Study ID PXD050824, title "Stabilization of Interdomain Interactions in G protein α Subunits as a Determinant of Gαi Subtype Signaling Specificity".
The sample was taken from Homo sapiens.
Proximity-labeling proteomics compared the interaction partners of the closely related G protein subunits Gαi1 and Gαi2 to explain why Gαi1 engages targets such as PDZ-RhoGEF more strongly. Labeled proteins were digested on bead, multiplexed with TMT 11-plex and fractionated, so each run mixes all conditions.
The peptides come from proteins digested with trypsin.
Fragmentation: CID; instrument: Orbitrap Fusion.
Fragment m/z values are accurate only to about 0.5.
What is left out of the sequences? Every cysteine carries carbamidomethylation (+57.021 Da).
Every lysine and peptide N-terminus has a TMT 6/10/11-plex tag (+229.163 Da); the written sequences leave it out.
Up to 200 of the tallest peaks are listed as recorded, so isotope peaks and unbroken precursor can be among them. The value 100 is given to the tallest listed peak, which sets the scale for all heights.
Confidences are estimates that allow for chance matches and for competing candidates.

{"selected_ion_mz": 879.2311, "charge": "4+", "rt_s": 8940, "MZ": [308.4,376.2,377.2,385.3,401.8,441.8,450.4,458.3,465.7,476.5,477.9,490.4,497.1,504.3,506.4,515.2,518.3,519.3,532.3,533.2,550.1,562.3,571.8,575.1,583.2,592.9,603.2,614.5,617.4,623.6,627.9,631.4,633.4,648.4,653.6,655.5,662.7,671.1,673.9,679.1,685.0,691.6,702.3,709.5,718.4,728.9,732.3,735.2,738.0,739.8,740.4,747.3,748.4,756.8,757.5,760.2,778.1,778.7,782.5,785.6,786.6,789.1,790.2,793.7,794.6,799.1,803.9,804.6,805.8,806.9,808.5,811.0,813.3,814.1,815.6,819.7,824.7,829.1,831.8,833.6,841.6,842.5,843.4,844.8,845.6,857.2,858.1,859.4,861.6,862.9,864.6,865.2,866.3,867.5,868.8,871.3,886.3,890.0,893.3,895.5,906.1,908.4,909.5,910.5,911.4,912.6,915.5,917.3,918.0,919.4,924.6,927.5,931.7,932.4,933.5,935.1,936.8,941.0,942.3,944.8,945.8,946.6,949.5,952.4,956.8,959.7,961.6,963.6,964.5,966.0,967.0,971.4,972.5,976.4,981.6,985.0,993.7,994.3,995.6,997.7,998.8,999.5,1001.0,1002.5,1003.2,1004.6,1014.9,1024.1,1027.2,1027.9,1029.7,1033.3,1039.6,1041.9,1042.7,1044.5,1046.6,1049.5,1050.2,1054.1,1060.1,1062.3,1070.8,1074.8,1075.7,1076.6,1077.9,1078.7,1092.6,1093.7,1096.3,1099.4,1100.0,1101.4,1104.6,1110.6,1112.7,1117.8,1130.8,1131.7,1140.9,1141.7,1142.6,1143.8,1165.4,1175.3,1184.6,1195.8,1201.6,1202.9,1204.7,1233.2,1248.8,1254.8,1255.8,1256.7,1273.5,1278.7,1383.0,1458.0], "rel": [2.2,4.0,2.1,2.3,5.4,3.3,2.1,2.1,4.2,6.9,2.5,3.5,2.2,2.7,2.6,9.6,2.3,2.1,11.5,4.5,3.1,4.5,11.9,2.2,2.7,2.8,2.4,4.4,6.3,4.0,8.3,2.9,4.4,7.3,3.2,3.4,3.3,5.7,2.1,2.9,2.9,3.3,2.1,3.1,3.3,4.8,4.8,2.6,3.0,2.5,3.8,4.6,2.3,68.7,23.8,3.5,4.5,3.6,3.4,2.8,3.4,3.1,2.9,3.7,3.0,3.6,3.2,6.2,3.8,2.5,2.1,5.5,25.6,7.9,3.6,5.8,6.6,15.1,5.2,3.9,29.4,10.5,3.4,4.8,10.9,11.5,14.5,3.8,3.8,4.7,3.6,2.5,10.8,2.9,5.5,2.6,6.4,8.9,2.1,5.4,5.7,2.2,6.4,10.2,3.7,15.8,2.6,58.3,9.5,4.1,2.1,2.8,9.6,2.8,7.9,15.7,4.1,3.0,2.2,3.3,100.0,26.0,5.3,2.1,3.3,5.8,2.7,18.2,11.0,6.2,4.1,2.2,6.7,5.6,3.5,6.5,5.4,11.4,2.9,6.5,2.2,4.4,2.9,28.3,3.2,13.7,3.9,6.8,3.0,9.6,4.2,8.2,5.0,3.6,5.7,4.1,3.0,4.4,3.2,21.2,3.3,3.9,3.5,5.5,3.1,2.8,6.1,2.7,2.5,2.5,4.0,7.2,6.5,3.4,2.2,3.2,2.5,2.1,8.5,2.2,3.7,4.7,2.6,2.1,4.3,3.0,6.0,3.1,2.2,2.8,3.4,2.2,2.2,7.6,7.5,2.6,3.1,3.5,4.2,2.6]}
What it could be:
- QISDNQILLQELGPGDGIVMAFDNVLQK	90%
Modified residues: only the fixed ones
Elemental formula: C150[13C]8H259N37[15N]2O48S
Precursor mass error: -0.0 ppm
Bond coverage: 9 of 27
From protein: Utrophin (UTRN, P46939)
Measured neutral mass: 3512.895 Da
Order not shown by the fragments: Q1-Q6, Q10-E11, L12-G13, G15-G17, I18-V25, L26-Q27
Ion assignments: 376.2 [y1], 617.4 [y3], 627.9 [b9++], 756.8 [b11++], 841.6 [b13++], 890.0 [b14++], 915.5 [b6], 917.3 [y15++], 945.8 [y16++ or y6], 1002.5 [y17++], 1004.6 [b17++], 1130.8 [y19++], 1141.7 [b8], 1142.6 [b8 13C], 1254.8 [b9], 1255.8 [b9 13C]